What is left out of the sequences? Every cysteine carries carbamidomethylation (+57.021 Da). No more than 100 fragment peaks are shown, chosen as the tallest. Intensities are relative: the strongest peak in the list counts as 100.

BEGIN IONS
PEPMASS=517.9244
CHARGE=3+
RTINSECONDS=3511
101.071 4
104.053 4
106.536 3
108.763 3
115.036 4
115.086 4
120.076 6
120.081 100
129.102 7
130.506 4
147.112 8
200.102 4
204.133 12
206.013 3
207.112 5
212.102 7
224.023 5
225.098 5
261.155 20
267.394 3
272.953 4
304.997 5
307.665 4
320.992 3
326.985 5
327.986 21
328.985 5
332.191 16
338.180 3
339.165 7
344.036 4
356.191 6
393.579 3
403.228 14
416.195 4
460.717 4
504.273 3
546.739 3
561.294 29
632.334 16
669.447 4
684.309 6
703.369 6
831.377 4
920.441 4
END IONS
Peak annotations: 147.112: y1+ +K; 204.133: y2+ +G; 261.155: y3+ +G; 332.191: y4+ +A; 403.228: y5+ +A; 504.273: y6+ +T; 561.294: y7+ +G; 632.334: y8+ +A; 703.369: y9+ +A; 356.191: b3+ +QNL; 129.102: y1-H2O+; 307.665: y8-H2O++; 225.098: b2-H2O+; 338.180: b3-H2O+; 339.165: b3-NH3+; 684.309: b7-H2O+; 831.377: b8-H2O+; 101.071: a1+; 200.102: int AAG; 104.053: M immonium; 120.081: F immonium
Matches:
1) QNLMAGSFAAGTAAGGK	99%
Mods: none; Share of listed intensity explained: 70%; Backbone bonds with an ion: 10 of 16; Order not fixed by the main ion series: Q1-L3, M4-F8

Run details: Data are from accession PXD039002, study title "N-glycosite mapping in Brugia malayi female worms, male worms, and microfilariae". The sample was taken from Brugia malayi. Sample details: material: whole worms; time: adult female; treatment: PNGase F deglycosylation in 18O water; extract: total tryptic peptides (no enrichment). Digestion enzyme: trypsin. Fragmentation: HCD; instrument: Q Exactive.